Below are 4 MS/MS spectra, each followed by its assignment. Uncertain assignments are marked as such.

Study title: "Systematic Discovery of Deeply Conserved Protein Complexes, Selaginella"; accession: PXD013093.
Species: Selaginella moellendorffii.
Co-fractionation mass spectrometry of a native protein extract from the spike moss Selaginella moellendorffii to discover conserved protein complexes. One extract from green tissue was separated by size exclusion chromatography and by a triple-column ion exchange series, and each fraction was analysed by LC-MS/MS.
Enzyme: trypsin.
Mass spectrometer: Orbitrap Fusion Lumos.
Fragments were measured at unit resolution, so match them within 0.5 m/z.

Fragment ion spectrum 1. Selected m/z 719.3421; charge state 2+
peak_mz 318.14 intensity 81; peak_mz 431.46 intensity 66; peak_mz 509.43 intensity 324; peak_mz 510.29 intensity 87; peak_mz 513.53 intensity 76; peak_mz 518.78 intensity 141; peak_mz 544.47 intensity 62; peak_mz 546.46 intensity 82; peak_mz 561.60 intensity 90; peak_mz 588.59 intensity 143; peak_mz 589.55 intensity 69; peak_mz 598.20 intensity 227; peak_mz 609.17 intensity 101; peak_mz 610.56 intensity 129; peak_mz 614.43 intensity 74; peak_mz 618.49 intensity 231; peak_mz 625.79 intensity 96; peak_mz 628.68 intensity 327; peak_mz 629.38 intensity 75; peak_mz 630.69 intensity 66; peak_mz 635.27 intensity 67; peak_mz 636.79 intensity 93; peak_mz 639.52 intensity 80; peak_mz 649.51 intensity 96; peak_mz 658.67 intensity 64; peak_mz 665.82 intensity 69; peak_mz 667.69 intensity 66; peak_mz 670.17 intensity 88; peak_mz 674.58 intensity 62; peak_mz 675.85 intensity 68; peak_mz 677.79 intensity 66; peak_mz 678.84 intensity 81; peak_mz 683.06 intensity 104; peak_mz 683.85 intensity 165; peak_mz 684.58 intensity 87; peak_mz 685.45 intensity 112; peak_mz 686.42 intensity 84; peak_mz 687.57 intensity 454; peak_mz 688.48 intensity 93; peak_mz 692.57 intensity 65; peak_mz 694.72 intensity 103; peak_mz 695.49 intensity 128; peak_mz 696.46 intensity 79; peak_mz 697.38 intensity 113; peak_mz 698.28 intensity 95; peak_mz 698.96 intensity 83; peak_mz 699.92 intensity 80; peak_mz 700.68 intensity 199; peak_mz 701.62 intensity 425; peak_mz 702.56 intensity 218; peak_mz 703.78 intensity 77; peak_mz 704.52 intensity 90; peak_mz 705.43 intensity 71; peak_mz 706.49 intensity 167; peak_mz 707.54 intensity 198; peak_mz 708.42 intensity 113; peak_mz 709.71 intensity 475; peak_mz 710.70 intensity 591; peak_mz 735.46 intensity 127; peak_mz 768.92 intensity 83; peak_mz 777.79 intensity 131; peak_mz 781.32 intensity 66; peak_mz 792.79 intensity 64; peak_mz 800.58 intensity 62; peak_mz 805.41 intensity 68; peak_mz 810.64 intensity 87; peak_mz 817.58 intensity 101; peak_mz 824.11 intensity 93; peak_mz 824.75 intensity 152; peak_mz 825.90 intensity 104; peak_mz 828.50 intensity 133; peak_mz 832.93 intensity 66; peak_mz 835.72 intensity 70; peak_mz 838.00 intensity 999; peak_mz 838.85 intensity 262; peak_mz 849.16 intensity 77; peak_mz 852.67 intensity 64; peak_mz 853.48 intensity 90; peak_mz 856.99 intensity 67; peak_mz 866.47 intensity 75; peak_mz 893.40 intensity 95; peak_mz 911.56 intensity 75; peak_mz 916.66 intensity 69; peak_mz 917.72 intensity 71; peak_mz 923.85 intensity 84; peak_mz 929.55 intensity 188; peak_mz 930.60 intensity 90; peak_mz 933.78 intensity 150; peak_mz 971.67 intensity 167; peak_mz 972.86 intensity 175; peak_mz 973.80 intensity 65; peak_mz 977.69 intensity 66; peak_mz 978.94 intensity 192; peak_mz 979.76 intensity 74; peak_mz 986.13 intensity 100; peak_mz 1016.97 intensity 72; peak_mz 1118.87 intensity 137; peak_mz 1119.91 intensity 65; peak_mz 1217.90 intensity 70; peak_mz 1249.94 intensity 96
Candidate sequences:
- TW[+31.9898]M[+15.9949]FVDTPPPKA, 0.90
Chemical formula: C66H96N14O20S; Share of listed intensity explained: 21%; Observed mass: 1436.670 Da; Residues whose order the peaks leave open: T1-M3, V5-D6, P8-A12
Fragment annotation: 509.43 is y5 | 510.29 is y5 13C | 610.56 is y6 | 614.43 is b4 | 685.45 is a5 | 695.49 is b5-H2O | 707.54 is y7-H2O | 708.42 is y7-H2O 13C | 710.70 is precursor-H2O++ | 800.58 is a6 | 824.75 is y8 | 825.90 is y8 13C | 828.50 is b6 | 911.56 is b7-H2O | 929.55 is b7 | 930.60 is b7 13C | 971.67 is y9

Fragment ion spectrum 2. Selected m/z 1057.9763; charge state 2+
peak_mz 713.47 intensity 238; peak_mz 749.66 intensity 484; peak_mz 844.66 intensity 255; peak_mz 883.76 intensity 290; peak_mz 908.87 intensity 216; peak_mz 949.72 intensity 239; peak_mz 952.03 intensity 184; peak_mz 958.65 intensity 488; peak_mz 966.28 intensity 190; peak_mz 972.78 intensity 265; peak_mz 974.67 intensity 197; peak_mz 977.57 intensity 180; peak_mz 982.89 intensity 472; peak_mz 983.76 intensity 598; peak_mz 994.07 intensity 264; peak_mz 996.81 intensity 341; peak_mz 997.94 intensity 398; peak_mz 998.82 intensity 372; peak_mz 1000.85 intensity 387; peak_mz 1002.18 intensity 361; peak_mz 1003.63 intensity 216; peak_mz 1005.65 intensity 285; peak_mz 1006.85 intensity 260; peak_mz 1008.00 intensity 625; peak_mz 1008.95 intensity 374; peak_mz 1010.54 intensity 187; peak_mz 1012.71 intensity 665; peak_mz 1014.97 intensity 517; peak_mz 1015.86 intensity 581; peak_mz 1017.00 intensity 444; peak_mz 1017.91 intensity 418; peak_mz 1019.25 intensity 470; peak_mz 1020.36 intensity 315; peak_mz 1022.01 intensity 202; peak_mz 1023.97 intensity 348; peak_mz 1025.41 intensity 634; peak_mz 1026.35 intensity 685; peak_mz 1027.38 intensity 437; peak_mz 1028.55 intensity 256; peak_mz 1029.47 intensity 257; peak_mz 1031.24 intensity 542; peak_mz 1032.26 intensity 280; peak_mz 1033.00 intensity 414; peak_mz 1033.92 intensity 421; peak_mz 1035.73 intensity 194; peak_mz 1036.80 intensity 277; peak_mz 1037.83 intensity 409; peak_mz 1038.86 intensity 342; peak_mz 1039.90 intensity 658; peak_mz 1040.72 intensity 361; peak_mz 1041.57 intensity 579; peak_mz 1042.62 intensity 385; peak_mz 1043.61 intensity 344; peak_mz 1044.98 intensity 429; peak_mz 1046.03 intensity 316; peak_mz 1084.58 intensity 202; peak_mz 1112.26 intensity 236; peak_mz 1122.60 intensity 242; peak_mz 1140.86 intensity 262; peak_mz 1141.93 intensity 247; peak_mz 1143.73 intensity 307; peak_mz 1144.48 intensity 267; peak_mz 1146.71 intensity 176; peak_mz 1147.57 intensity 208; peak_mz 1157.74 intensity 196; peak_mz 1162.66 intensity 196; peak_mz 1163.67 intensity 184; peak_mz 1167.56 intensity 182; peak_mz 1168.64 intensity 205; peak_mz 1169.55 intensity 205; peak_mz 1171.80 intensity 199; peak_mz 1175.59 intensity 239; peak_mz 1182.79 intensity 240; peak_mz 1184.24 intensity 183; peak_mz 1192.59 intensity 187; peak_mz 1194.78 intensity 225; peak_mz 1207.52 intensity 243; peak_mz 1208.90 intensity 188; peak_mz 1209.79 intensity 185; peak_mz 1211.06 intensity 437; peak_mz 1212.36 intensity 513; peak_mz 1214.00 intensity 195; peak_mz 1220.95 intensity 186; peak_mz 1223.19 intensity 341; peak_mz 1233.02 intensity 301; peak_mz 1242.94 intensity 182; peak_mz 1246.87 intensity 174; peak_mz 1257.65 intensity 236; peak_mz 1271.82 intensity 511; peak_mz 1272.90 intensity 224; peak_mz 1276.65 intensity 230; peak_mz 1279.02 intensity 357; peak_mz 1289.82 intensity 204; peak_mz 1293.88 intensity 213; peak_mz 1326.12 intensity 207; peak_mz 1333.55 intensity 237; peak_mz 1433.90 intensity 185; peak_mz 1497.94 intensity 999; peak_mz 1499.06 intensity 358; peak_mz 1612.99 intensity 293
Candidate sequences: unknown
Observed mass: 2113.938 Da

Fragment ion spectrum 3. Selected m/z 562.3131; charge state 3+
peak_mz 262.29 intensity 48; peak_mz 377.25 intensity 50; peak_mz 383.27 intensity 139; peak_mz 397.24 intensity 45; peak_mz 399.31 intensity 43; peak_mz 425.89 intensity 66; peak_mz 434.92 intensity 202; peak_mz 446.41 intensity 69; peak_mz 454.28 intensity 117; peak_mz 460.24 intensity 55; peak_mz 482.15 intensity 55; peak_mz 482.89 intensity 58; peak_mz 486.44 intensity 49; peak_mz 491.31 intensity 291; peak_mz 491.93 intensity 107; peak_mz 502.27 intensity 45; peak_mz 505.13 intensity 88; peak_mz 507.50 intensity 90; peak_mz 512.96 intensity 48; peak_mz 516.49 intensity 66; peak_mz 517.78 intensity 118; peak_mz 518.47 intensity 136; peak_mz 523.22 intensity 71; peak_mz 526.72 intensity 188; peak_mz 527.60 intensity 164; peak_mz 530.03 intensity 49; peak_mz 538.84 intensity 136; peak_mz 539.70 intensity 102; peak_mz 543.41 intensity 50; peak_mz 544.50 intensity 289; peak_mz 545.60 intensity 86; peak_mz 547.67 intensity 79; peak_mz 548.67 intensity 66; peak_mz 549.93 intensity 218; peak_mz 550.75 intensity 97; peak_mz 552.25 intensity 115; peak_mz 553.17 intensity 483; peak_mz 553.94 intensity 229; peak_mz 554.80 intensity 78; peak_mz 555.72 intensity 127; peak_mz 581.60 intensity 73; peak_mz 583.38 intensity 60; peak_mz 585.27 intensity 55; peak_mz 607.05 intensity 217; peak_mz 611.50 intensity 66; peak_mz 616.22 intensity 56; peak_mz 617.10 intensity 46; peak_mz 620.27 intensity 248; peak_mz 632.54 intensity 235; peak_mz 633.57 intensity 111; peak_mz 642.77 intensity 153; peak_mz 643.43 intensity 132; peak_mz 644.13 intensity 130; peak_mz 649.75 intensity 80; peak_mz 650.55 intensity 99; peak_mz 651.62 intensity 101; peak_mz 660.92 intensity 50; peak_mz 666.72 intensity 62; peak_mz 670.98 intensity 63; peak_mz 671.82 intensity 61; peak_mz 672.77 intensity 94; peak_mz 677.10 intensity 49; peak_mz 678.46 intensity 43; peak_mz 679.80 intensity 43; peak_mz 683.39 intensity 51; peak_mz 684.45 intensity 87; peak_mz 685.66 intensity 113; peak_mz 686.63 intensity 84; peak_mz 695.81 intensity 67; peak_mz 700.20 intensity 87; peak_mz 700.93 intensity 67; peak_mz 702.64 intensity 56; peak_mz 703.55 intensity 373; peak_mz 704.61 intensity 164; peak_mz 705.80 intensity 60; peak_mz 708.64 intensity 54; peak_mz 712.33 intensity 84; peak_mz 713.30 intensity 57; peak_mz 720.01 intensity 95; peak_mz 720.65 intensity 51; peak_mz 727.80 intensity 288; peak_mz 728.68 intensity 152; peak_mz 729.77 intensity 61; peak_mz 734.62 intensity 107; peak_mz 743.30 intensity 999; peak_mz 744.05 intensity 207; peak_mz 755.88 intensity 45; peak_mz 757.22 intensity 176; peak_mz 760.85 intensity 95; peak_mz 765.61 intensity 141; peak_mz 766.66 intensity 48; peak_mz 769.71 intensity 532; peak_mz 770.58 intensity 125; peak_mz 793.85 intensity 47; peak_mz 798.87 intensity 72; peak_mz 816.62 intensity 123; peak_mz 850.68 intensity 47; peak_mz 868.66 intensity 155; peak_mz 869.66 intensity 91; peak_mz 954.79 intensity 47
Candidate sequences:
- EEAAALVLALADAEAVK via the M+1 peak, 0.99
Chemical formula: C74H126N18O26; Share of listed intensity explained: 26%; Observed mass: 1683.917 Da (M+1 peak); Residues whose order the peaks leave open: E1-A4, L6-A9, D12-A13, E14-A15
Fragment annotation: 383.27 is b4-H2O | 434.92 is b9++ | 446.41 is y4 | 454.28 is b5-H2O | 607.05 is y12++ | 620.27 is b13++ | 632.54 is y6 | 633.57 is y6 13C | 642.77 is y13++ | 684.45 is b7 or b14++ | 703.55 is y7 | 704.61 is y7 13C | 720.01 is b15++ | 769.71 is b16++ | 816.62 is y8 | 868.66 is b9 | 869.66 is b9 13C

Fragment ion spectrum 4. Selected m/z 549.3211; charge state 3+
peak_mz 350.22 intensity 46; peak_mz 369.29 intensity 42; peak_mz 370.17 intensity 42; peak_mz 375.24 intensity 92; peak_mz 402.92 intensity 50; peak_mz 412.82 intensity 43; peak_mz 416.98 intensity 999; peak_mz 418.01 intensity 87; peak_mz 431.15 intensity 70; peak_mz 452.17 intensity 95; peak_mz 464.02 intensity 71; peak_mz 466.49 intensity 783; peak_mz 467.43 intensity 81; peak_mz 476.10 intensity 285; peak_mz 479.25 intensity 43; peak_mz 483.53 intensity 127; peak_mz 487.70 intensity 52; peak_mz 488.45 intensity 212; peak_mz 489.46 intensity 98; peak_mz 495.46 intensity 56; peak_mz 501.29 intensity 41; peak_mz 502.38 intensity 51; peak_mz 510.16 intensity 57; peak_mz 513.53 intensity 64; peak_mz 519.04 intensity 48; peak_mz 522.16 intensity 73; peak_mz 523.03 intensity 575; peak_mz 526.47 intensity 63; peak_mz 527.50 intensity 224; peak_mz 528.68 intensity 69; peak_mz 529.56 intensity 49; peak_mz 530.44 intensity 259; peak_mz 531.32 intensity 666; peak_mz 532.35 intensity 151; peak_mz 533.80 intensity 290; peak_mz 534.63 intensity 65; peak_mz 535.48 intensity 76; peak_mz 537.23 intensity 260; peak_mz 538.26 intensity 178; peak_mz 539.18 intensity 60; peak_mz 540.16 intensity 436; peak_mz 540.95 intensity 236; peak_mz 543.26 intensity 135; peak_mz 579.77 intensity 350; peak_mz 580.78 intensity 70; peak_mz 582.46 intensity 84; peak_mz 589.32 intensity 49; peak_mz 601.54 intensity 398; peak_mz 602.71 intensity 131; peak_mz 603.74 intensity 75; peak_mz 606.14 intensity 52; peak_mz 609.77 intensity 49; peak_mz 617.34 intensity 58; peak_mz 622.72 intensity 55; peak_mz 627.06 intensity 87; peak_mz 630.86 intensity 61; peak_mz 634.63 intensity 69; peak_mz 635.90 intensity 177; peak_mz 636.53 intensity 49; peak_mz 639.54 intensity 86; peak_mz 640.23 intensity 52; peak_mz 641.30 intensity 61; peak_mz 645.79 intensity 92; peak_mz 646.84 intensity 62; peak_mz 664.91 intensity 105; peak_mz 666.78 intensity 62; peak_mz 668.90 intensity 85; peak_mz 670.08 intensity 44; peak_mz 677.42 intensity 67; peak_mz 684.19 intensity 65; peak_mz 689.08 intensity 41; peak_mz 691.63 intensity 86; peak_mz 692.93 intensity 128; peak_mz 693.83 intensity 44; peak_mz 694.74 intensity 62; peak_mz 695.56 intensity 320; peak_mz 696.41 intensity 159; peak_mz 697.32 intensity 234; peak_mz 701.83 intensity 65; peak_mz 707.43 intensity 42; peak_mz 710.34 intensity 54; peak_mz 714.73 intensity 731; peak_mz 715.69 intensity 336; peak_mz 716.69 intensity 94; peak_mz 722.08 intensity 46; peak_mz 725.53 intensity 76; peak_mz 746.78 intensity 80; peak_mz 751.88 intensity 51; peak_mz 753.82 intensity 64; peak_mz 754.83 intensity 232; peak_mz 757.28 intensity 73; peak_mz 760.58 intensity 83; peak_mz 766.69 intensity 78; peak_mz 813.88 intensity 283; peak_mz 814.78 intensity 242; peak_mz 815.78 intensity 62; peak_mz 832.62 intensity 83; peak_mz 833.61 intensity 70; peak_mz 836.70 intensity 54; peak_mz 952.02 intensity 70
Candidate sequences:
- HDDTLLHVLLLLSR via the M+1 peak, 0.99
Chemical formula: C74H125N21O21; Share of listed intensity explained: 48%; Observed mass: 1644.941 Da (M+1 peak); Residues whose order the peaks leave open: T4-L5, L12-R14
Fragment annotation: 375.24 is y3 | 416.98 is b7++ | 466.49 is b8++ | 476.10 is y8++ | 488.45 is y4 | 523.03 is b9++ | 543.26 is precursor-H2O+++ | 579.77 is b10++ | 582.46 is b5 | 601.54 is y5 | 602.71 is y5 13C | 627.06 is b11-H2O++ | 635.90 is b11++ | 639.54 is y11++ | 695.56 is b6 | 696.41 is b6 13C | 697.32 is y12++ | 714.73 is y6 | 715.69 is y6 13C | 754.83 is y13++ | 813.88 is y7 | 832.62 is b7